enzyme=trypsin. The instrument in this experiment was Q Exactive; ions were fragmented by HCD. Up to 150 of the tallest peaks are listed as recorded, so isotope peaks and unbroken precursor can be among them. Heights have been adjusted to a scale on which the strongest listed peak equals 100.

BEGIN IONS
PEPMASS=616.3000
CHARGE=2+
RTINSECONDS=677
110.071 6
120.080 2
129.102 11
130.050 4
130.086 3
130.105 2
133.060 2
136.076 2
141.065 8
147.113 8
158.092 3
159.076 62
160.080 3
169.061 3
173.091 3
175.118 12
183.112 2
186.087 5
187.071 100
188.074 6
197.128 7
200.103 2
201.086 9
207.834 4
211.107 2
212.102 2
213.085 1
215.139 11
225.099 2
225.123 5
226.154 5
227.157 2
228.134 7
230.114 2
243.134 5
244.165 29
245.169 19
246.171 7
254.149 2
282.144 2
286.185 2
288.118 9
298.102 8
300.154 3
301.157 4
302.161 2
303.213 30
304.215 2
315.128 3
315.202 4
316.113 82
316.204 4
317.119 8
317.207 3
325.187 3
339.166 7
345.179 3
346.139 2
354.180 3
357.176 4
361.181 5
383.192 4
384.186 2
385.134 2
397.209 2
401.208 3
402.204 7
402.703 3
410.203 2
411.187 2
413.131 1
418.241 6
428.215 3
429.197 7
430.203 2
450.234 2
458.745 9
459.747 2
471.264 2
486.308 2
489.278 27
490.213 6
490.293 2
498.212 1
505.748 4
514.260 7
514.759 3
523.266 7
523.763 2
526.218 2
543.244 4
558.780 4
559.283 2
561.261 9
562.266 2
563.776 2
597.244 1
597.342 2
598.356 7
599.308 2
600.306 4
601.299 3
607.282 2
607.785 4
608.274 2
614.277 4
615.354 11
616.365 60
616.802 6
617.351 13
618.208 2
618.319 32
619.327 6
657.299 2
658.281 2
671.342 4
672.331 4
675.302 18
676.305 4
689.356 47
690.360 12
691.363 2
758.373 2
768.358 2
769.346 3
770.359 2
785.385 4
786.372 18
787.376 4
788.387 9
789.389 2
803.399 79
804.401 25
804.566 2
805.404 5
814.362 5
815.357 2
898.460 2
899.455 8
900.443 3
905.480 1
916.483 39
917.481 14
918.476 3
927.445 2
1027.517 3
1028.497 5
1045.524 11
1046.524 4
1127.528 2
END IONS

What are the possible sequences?
DAELNAEADRK, 0.99

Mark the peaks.
ion	m/z
y1 +K	147.113
y2 +R	303.213
y3 +D	418.241
y4 +A	489.278
y5 +E	618.319
y6 +A	689.356
y6++	345.179
y7 +N	803.399
y7++	402.204
y8 +L	916.483
y8++	458.745
y9 +E	1045.524
y9++	523.266
y10++ +A	558.780
b2 +DA	187.071
b3 +E	316.113
b4 +L	429.197
b5 +N	543.244
b6 +A	614.277
b8 +EA	814.362
y1-H2O	129.102
y1-NH3	130.086
y2-NH3	286.185
y4-H2O	471.264
y5-H2O	600.306
y6-H2O	671.342
y6-NH3	672.331
y7-H2O	785.385
y7-NH3	786.372
y8-NH3	899.455
y8-NH3++	450.234
y9-H2O	1027.517
y9-NH3	1028.497
y9-H2O++	514.260
b2-H2O	169.061
b3-H2O	298.102
b4-H2O	411.187
b5-NH3	526.218
a2	159.076
a3	288.118
p-NH3++	607.785
int. NA-CO	158.092
int. AE-CO	173.091
int. NA	186.087
int. AE	201.086
int. EL-CO	215.139
int. EL-H2O	225.123
int. LN	228.134
int. EL	243.134
int. NAE	315.128
int. ELN-H2O	339.166
int. ELN	357.176
int. AELN	428.215
y1-H2O isotope	130.105
a2 isotope	160.080
b2 isotope	188.074
y2 isotope	304.215
b3 isotope	317.119
y7++ isotope	402.703
b4 isotope	430.203
y9-H2O++ isotope	514.759
y9++ isotope	523.763
y10++ isotope	559.283
y5 isotope	619.327
y6 isotope	690.360
y6 2nd isotope	691.363
y7-NH3 isotope	787.376
y7 isotope	804.401
y7 2nd isotope	805.404
y8 isotope	917.481
y9 isotope	1046.524

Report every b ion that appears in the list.
b2, b3, b4, b5, b6 and b8.